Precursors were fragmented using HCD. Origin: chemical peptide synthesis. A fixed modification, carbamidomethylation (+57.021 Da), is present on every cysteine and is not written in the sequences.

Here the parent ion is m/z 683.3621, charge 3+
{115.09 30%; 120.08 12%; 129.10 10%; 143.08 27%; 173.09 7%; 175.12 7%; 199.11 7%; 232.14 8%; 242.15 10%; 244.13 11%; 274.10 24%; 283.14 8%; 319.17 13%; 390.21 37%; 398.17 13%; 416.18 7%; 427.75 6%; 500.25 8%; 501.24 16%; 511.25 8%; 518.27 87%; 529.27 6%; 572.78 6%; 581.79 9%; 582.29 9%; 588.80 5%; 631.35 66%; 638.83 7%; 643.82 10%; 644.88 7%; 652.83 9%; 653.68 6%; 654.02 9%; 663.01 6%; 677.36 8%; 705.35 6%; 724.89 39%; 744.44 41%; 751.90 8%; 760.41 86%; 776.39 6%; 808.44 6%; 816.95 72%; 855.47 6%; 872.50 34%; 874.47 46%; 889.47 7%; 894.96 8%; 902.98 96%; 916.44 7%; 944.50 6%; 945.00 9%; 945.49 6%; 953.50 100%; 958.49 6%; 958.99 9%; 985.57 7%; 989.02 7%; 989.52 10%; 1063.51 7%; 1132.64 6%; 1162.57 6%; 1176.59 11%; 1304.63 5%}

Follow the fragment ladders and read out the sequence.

Precursor at m/z 683.3621 and 3+, hence neutral mass 2047.064 Da.

Start at 19.018 (water plus a proton) and follow the y series from the C-terminus:
y1 175.12: +156.10 = R
y2 232.14: +57.02 = G
y3 319.17: +87.03 = S
y4 390.21: +71.04 = A
y5 518.27: +128.06 = Q
y6 631.35: +113.08 = L/I
y7 744.44: +113.09 = L/I
y8 872.50: +128.06 = Q
y9 985.57: +113.07 = L/I
y10 1132.64: +147.07 = F
Gap between the last y ion and the whole peptide (MH+): 915.43 = a gap, left open

b series (read from the N-terminus; start 1.007, a proton):
b2 143.08: +142.07 = maybe A + A
b3 244.13: +101.05 = T
b5 416.18: +172.05 = possibly D + G (order not shown)
b 1063.51: +647.33 = a gap, left open
b 1176.59: +113.08 = L/I

Joining the ladders at b 416.18 and y 1132.64: 500.26 = a gap, left open

Combined: [142.07]T[172.05][500.26]FLQLLQASGR. These steps give only the mass of each gap. L = Leu or Ile.

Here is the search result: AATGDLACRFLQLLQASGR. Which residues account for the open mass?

The gap of 142.07 is AA, calculated 142.074.
The gap of 172.05 is GD, calculated 172.048.
The gap of 500.26 is LAC[+57.0215]R, calculated 500.253.
Peptide mass: 2047.063 Da (calculated).

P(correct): 99%
Fragment ions:
115.09	a2
120.08	immonium F
143.08	b2
173.09	int. AT
175.12	y1
232.14	y2
242.15	int. LQ
244.13	b3
274.10	int. TGD
283.14	b4-18
319.17	y3
390.21	y4
398.17	b5-18
416.18	b5
427.75	y8-18^2+
500.25	y5-18
501.24	y5-17
511.25	b6-18
518.27	y5
582.29	b7-18
588.80	b11^2+
631.35	y6
643.82	b12-18^2+
644.88	y11^2+
652.83	b12^2+
677.36	precursor-18^3+
724.89	y12^2+
744.44	y7
751.90	y13-17^2+
760.41	y13^2+
808.44	y14-17^2+
816.95	y14^2+
855.47	y8-17
872.50	y8
874.47	y15^2+
902.98	y16^2+
944.50	y17-18^2+
945.00	y17-18^2+ isotope
953.50	y17^2+
985.57	y9
989.02	y18^2+
989.52	y18^2+ isotope
1063.51	b10
1132.64	y10
1176.59	b11